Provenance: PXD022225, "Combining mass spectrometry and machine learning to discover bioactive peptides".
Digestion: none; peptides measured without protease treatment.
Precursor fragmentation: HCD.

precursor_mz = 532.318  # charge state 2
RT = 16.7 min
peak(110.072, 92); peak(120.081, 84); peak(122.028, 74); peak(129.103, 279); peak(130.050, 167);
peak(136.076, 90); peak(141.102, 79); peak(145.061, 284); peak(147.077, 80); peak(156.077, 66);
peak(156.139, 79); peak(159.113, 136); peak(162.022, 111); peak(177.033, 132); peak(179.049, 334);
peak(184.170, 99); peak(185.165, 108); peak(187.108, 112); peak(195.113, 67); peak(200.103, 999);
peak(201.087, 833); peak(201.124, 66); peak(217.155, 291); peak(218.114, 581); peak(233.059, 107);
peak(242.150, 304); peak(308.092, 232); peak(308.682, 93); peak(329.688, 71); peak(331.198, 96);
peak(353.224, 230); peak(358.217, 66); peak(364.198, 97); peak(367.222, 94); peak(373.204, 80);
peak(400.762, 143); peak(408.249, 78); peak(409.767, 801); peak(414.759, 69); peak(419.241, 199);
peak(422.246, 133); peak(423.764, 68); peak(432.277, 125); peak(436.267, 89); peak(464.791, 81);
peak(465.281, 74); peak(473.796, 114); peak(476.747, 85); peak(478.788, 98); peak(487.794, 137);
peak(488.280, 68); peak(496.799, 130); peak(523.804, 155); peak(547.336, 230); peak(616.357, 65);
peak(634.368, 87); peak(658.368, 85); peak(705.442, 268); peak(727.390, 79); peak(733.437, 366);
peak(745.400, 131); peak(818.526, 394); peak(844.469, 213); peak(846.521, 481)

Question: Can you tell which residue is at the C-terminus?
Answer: It is alanine (A).

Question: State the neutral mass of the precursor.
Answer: 1062.621 Da. Working: subtract the proton mass 1.00728 from the m/z, then multiply by 2.

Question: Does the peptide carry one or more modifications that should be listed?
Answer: No reportable modification.

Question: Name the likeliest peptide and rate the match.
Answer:
#1 RVYKSVIQA (secure, 99%)

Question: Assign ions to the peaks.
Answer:
136.076,immonium Y
200.103,y2-H2O+
201.087,y2-NH3+
218.114,y2+
308.682,b5-H2O++
331.198,y3+
358.217,b6-H2O++
367.222,b6++
414.759,b7-H2O++
419.241,b3+
423.764,b7++
478.788,b8-H2O++
487.794,b8++
523.804,p-NH3++
547.336,b4+
616.357,b5-H2O+
634.368,b5+
705.442,a6+
733.437,b6+
818.526,a7+
846.521,b7+

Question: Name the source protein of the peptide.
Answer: Reticulon-3 (Rtn3, Q9ES97), residues 826 to 834.